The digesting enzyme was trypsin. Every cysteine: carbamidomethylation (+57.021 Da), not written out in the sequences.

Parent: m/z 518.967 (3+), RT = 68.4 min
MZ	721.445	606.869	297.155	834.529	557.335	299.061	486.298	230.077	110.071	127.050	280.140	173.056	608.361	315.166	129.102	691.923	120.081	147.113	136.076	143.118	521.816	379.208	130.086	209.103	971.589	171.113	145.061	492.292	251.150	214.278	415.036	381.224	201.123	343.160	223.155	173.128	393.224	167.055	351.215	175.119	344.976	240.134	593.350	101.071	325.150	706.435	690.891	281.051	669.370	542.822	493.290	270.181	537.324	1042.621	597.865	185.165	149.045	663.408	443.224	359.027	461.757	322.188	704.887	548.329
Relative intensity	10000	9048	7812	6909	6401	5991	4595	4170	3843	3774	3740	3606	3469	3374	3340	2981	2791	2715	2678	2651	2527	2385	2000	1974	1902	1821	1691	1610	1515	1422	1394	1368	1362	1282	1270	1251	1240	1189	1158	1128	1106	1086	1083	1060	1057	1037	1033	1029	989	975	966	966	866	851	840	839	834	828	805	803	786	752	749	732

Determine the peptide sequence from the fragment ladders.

For the precursor at m/z 518.967 in charge state 3+, the neutral mass is 1553.879 Da.

We read the y series from the C-terminus, starting from water plus a proton (19.018):
y1 147.113: +128.095 = K
y3 381.224: +234.111 = possibly A + Y, or F + S, or H + P (order not shown)
y4 537.324: +156.100 = R
y5 608.361: +71.037 = A
y6 721.445: +113.084 = L/I
y7 834.529: +113.084 = L/I
y8 971.589: +137.060 = H
y9 1042.621: +71.032 = A
MH+ exceeds the last y ion by 512.27, corresponding to a gap (residues unknown)

b series, read from the N-terminus, beginning at a proton (1.007):
b2 173.056: +172.049 = possibly D + G (order not shown)
b3 230.077: +57.021 = G
b4 343.160: +113.083 = L/I

Joining the ladders at b 343.160 and y 1042.621: 170.11 = possibly A + V, or G + L/I (order not shown)

These singly charged ions give only part of the sequence: <172.049>GL<170.11>AHLLAR<234.111>K. I and L are not distinguished.

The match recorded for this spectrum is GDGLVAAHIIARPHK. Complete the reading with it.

172.049: GD, 172.048 by calculation
170.11: VA, 170.106 by calculation
234.111: PH, 234.112 by calculation
Whole peptide: calculated 1553.879 Da, measured 1553.879.

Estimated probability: 99%
Identified fragments: 110.071 is H immonium; 129.102 is y1-18; 130.086 is y1-17; 143.118 is internal GL-28; 145.061 is a2; 147.113 is y1; 171.113 is internal GL; 173.056 is b2; 209.103 is internal AH; 223.155 is internal HI-28; 230.077 is b3; 251.150 is internal HI; 270.181 is internal GLV; 280.140 is internal AAH; 315.166 is a4; 322.188 is internal AHI; 325.150 is b4-18; 343.160 is b4; 379.208 is internal VAAH; 381.224 is y3; 393.224 is internal AAHI; 486.298 is y8(2+); 521.816 is y9(2+); 537.324 is y4; 557.335 is y10(2+); 606.869 is y11(2+); 608.361 is y5; 663.408 is y12(2+); 691.923 is y13(2+); 704.887 is b14(2+); 721.445 is y6; 834.529 is y7; 971.589 is y8; 1042.621 is y9